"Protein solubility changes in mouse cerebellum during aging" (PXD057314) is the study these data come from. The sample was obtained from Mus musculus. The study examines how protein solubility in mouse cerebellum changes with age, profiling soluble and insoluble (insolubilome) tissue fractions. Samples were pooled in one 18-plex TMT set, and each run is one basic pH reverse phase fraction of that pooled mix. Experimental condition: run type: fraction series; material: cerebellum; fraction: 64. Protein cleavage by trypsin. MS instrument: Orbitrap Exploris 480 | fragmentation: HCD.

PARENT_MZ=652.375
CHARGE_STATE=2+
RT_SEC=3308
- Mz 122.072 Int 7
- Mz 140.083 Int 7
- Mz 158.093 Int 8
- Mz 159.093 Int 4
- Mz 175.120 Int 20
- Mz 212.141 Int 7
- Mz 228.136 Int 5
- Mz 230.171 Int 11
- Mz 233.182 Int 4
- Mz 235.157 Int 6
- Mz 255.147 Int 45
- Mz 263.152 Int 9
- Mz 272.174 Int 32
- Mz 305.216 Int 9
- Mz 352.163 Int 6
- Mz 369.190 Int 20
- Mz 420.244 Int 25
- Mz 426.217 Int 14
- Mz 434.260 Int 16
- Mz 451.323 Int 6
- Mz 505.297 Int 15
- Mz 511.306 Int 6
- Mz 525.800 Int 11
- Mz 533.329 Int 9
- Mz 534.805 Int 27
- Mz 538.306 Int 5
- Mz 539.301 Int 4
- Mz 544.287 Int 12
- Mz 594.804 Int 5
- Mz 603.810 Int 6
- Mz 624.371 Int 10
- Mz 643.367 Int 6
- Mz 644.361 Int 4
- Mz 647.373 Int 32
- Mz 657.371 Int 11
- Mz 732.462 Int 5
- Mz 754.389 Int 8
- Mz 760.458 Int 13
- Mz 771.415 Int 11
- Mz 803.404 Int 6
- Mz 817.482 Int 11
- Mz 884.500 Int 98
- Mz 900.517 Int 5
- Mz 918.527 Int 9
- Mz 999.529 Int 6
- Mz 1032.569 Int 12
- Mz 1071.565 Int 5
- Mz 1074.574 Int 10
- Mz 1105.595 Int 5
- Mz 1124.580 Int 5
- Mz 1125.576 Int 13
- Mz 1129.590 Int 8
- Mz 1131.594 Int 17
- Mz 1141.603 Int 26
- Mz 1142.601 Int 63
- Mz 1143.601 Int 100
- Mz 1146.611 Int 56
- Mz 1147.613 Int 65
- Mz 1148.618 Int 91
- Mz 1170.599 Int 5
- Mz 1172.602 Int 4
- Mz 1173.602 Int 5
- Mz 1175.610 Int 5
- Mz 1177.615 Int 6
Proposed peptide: [TMTpro]-DLNLGTNPR 0.99
Elemental formula: C49[13C]7H95N15[15N]2O18
Theoretical neutral mass: 1302.7217 Da
Source protein: Up-regulator of cell proliferation (Urgcp, Q5NCI0)
Organism: Mus musculus
Residues the ladder does not order: none
Annotation:
158.093: y1-17
175.120: y1
255.147: y2-17
272.174: y2
305.216: tag ion
369.190: y3-17
420.244: b1
533.329: b2
544.287: y5
643.367: parent-18^2
647.373: b3
657.371: y6
732.462: a4
754.389: y7-17
760.458: b4
771.415: y7
817.482: b5
884.500: y8
900.517: b6-18
918.527: b6
1032.569: b7